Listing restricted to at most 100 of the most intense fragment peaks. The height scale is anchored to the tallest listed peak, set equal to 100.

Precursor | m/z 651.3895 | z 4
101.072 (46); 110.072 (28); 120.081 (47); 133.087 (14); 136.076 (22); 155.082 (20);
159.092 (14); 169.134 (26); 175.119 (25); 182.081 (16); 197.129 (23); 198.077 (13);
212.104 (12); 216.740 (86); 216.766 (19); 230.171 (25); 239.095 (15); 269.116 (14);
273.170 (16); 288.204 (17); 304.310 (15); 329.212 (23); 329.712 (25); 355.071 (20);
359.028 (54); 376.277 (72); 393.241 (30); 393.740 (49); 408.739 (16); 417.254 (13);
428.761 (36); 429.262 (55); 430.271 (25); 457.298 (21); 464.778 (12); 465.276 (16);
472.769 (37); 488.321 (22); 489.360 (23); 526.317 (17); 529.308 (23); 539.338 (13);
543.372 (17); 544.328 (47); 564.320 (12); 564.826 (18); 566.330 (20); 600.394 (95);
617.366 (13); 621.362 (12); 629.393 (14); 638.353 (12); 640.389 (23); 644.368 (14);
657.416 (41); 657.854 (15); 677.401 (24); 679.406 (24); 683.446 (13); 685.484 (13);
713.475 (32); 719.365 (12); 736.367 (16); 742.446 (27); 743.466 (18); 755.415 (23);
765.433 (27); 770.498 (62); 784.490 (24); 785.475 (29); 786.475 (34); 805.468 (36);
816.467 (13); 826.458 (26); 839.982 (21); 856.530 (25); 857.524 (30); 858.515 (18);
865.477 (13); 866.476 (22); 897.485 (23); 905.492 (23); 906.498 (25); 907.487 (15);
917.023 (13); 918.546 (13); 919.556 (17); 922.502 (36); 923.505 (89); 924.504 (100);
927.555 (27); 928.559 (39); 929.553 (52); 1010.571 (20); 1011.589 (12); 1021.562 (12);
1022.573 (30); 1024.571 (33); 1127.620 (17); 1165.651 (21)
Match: [TMT6plex]-TVLGIGPGPVELIDEVTGHLK[TMT6plex]
Est. probability: 99%
PTMs: a TMT 6/10/11-plex tag on the N-terminus and a TMT 6/10/11-plex tag on K21 | Chemical formula: C113[13C]8H202N26[15N]2O34 | Theoretical neutral mass: 2601.5147 Da | Bond coverage: 11 of 20 | Taxon: Rattus norvegicus | Order not fixed by the main ion series: T1-L3, P7-G8, P9-E11, D14-V16, G18-H19
What each peak is:
- 110.072: imm. H
- 230.171: cleaved tag
- 376.277: y1
- 489.360: y2
- 543.372: b3
- 564.320: y8^2
- 600.394: b4
- 677.401: y10^2
- 683.446: y4
- 685.484: a5
- 713.475: b5
- 770.498: b6
- 784.490: y5
- 839.982: y13^2
- 917.023: y15^2
- 1127.620: y8
Another precursor seems to contribute: [TMT6plex]-VQSLQAAVGTFESILR, charge 3, m/z 650.04; its peaks: y1 175.119, y2 288.204, b2 457.298, y4 488.321, b3 544.328, y5 617.366, b4 657.416, b5 785.475, y7 865.477, y8 922.502, b7 927.555

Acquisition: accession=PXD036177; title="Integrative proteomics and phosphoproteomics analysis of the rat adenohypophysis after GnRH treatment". The analysed material came from Rattus norvegicus. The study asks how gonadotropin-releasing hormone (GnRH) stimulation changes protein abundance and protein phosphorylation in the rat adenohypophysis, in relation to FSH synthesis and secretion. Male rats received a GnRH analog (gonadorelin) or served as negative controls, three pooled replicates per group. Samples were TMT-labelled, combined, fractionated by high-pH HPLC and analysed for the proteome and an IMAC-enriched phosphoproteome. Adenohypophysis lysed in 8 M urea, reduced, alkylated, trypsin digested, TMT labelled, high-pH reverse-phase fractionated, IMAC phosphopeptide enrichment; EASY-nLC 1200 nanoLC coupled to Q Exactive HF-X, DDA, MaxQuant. Conditions of this sample: material: adenohypophysis; multiplexed conditions: negative control and GnRH (gonadorelin) treated. Proteolysis was carried out with trypsin. The method of fragmentation was HCD.